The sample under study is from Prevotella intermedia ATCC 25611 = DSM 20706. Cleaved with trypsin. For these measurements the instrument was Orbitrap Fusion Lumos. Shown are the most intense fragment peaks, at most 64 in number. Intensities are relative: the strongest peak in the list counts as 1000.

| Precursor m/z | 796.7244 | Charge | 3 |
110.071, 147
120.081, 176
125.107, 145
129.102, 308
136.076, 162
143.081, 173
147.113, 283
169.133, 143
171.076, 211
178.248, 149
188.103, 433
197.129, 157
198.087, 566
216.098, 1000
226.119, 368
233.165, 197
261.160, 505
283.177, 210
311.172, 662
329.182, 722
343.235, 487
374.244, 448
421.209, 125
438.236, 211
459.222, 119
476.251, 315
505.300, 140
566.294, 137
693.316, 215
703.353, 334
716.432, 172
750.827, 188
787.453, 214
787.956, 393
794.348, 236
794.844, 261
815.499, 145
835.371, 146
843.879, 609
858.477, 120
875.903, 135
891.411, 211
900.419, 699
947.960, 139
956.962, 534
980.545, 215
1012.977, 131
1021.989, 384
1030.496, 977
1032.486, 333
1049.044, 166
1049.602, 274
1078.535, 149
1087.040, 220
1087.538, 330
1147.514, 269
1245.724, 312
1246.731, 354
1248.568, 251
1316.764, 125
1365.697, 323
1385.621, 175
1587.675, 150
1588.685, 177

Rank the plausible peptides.
1. NTIFILVSDHTN(deam)QSNHQQYK (90%)

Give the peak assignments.
H immonium = 110.071; F immonium = 120.081; y1-H2O = 129.102; Y immonium = 136.076; y1 = 147.113; a2 = 188.103; b2-H2O = 198.087; b2 = 216.098; int. IF-CO = 233.165; int. IF = 261.160; b3-H2O = 311.172; b3 = 329.182; int. IFI = 374.244; y3-NH3 = 421.209; y3 = 438.236; b4-NH3 = 459.222; b4 = 476.251; y4 = 566.294; y11++ = 693.316; y5 = 703.353; y12++ = 750.827; y13++ = 794.348; y13++ iso1 = 794.844; y14-NH3++ = 835.371; y14++ = 843.879; y15-H2O++ = 891.411; y15++ = 900.419; y16-H2O++ = 947.960; y16++ = 956.962; y17-NH3++ = 1021.989; y17++ = 1030.496; y8 = 1032.486; y18++ = 1087.040; y18++ iso1 = 1087.538; y9 = 1147.514; y10 = 1248.568; y11 = 1385.621; y13 = 1587.675; y13 iso1 = 1588.685

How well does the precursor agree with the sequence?
With a calculated m/z of 796.7241, the error comes to +0.3 ppm.